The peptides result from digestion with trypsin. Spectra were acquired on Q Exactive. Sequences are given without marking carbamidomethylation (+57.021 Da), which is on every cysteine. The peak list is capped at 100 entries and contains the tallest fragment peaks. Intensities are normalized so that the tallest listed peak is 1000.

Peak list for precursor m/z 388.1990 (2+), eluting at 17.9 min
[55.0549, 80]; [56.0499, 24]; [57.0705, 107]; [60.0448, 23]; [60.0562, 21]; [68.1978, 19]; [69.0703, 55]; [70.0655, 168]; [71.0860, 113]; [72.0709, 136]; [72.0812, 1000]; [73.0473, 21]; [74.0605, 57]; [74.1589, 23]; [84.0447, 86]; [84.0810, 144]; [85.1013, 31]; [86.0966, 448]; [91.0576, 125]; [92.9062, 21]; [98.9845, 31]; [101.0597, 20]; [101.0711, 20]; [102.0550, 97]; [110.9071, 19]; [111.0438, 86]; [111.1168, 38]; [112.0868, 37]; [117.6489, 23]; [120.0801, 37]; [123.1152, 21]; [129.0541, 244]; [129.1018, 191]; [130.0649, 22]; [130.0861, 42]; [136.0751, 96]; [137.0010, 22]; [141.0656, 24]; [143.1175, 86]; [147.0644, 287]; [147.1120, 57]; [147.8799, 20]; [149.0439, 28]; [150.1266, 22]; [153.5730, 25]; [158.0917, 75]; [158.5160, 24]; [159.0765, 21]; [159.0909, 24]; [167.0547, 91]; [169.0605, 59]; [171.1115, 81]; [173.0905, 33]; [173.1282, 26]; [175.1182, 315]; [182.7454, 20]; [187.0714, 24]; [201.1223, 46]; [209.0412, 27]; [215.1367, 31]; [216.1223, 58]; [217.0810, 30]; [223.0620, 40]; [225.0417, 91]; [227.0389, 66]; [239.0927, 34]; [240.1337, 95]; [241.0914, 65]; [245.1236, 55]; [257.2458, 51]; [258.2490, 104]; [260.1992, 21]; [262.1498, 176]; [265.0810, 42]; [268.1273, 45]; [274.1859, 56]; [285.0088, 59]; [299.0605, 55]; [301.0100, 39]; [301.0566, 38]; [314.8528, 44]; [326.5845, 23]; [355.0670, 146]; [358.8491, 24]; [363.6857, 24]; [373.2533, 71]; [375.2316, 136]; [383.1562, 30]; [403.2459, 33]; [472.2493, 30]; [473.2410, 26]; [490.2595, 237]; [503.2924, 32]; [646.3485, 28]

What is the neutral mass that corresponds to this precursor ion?
Using (m/z − 1.00728) × 2, the mass is 774.383 Da.

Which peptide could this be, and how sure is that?
EGVDLSR
Assignment confidence: 0.99

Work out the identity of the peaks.
72.0812 [immonium V] | 86.0966 [immonium L/I] | 175.1182 [y1] | 490.2595 [y4] | 262.1498 [y2] | 375.2316 [y3] | 102.0550 [a1] | 84.0447 [immonium E-H2O] | 158.0917 [y1-NH3] | 169.0605 [b2-H2O] | 245.1236 [y2-NH3] | 268.1273 [b3-H2O] | 112.0868 [immonium R-NH3] | 383.1562 [b4-H2O] | 472.2493 [y4-H2O] | 646.3485 [y6] | 187.0714 [b2] | 60.0448 [immonium S] | 159.0765 [a2]

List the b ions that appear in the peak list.
b2.

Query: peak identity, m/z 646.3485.
The ion at m/z 646.3485 is y6, corresponding to the last 6 residues (GVDLSR), charge 1+.

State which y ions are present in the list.
y1, y2, y3, y4 and y6.